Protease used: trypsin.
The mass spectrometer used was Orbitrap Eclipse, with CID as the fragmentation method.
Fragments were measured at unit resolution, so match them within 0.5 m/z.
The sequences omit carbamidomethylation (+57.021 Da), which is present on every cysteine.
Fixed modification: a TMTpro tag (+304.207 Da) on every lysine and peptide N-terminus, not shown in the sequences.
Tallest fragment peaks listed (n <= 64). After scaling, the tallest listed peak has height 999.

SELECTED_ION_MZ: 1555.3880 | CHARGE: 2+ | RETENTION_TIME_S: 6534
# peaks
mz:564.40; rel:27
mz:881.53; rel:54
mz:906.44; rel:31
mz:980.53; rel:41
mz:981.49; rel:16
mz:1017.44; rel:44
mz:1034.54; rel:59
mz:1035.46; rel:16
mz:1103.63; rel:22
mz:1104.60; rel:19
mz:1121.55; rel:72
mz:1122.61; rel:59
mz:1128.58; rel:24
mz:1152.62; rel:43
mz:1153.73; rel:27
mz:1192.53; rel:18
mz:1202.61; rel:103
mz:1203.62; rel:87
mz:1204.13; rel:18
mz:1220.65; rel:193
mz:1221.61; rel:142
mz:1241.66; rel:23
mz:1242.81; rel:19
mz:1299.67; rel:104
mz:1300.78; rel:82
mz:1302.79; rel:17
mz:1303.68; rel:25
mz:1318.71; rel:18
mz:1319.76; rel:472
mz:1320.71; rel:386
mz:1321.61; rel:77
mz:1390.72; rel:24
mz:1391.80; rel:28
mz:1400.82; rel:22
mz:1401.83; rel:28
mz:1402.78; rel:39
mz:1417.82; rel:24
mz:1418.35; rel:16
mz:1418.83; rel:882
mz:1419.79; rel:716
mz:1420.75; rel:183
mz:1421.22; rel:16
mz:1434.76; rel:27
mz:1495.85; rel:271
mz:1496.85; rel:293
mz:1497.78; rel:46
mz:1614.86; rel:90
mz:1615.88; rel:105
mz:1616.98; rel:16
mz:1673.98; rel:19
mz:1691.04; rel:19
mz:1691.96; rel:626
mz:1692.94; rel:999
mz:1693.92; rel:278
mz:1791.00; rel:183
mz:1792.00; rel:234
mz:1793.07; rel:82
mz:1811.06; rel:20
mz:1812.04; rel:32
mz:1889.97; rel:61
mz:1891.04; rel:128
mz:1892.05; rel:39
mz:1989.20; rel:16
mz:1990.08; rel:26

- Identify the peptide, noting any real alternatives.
  ITNLCQSVVVPVPVFGDVSMVLK (almost certain, 99%)

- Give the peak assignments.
  564.40 y2, 881.53 y5, 906.44 b5, 980.53 y6, 981.49 y6 iso1, 1017.44 b6-NH3, 1034.54 b6, 1035.46 b6 iso1, 1103.63 b7-H2O, 1121.55 b7, 1122.61 b7 iso1, 1152.62 y8, 1153.73 y8 iso1, 1202.61 b8-H2O, 1220.65 b8, 1221.61 b8 iso1, 1299.67 y9, 1300.78 y9 iso1, 1319.76 b9, 1320.71 b9 iso1, 1390.72 a10, 1400.82 b10-H2O, 1401.83 b10-NH3, 1418.83 b10, 1419.79 b10 iso1, 1495.85 y11, 1496.85 y11 iso1, 1614.86 b12, 1615.88 b12 iso1, 1673.98 y13-H2O, 1691.96 y13, 1791.00 y14, 1792.00 y14 iso1, 1811.06 b14, 1889.97 y15